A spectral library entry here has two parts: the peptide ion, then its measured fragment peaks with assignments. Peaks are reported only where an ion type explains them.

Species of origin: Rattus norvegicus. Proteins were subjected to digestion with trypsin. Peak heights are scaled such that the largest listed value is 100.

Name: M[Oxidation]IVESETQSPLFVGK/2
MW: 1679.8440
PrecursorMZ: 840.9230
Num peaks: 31
101.071 7 Imm-Q
102.055 5 Imm-E
120.081 18 Imm-F
129.102 13 y1-H2O
130.086 5 y1-NH3
147.112 8 y1
183.149 7 int(PL-CO)
186.123 5 y2-H2O
197.128 10 b2-CH4SO
201.123 8 int(VE-CO)
204.134 28 y2
211.143 11 int(PL)
217.081 4 int(ES)
229.118 5 int(VE)
230.113 4 int(TQ)
233.131 100 a2
261.126 40 b2
296.196 13 b3-CH4SO
298.175 5 int(SPL)
303.202 14 y3
317.144 4 int(TQS)
358.211 13 int(PLF)
360.194 33 b3
445.242 4 int(SPLF)
450.270 11 y4
660.405 22 y6
747.436 11 y7
976.544 5 y9
1192.618 4 y11
1321.660 4 y12
1420.719 4 y13
Probability correct: 90%

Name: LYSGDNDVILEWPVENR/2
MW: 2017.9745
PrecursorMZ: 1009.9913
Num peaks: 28
102.055 7 Imm-E
136.076 100 Imm-Y
158.092 9 y1-NH3
159.092 22 Imm-W
169.133 14 int(PV-CO)
175.119 38 y1
197.128 15 int(PV)
227.175 8 int(IL)
230.077 9 int(DN)
249.159 53 a2
260.088 9 int(SGD)
272.135 12 y2-NH3
277.155 19 b2
289.162 39 y2
326.171 8 int(PVE)
329.145 12 int(NDV)
418.204 12 y3
597.298 21 y5-NH3
614.325 100 y5
765.301 7 b7
783.378 8 y6-NH3
800.404 67 y6
911.438 10 y7-H2O
929.446 30 y7
1042.529 64 y8
1155.615 50 y9
1254.684 17 y10
1369.707 10 y11
Probability correct: 99%